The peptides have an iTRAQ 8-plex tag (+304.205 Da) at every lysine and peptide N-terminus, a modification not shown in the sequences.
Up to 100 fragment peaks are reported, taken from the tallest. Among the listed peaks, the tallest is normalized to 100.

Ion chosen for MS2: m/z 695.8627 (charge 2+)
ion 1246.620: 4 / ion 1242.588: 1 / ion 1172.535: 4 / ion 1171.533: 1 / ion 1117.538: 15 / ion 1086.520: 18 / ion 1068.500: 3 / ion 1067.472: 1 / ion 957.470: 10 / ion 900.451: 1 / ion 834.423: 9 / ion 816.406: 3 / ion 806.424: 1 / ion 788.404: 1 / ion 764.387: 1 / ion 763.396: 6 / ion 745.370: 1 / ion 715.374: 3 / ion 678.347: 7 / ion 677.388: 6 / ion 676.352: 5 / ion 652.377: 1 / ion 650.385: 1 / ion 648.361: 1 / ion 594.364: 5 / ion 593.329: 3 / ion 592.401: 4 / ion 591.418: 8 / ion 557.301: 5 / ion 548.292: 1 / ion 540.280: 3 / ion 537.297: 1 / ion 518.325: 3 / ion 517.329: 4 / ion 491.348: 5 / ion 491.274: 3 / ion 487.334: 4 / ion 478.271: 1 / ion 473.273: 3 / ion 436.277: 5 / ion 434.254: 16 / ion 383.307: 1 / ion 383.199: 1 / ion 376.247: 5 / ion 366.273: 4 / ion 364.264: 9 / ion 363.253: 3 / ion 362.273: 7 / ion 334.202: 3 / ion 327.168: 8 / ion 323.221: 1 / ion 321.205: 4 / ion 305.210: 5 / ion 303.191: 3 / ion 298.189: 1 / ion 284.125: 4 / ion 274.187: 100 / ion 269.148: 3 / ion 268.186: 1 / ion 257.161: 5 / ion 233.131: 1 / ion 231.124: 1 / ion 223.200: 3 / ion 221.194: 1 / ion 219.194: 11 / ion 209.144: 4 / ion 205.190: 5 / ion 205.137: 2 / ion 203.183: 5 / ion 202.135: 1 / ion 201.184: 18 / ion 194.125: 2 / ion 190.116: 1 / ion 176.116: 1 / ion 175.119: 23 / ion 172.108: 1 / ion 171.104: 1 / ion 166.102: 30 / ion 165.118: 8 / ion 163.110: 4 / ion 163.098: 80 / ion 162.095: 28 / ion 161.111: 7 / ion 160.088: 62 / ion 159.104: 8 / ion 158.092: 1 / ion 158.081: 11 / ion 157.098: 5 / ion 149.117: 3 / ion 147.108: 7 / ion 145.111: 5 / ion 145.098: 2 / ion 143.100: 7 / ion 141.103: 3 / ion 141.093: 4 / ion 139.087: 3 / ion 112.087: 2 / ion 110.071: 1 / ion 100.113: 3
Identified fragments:
175.119 → y_1 +R
274.187 → y_2 +V
557.301 → y_5 +PAD
715.374 → y_7 +SA
900.451 → y_9 +GQ
957.470 → y_10 +G
434.254 → b_1 +E
491.274 → b_2 +G
548.292 → b_3 +G
676.352 → b_4 +Q
834.423 → b_6 +SA
1117.538 → b_9 +PAD
158.092 → y_1-NH3
257.161 → y_2-NH3
540.280 → y_5-NH3
745.370 → b_5-H2O
816.406 → b_6-H2O
648.361 → a_4
806.424 → a_6
284.125 → PAD internal
327.168 → SAPA internal
112.087 → R-NH3 immonium
305.210 → tag ion
Match: EGGQSAPADVR
Reliability: confident
Mods: only the fixed ones
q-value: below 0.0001
Neutral mass: 1389.711 Da
Stretches of unproven order: S5-A6, P7-D9

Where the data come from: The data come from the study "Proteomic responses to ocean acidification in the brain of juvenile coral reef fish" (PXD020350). In terms of species, the sample is from Acanthochromis polyacanthus. Protease: trypsin. Data acquired on Q Exactive HF.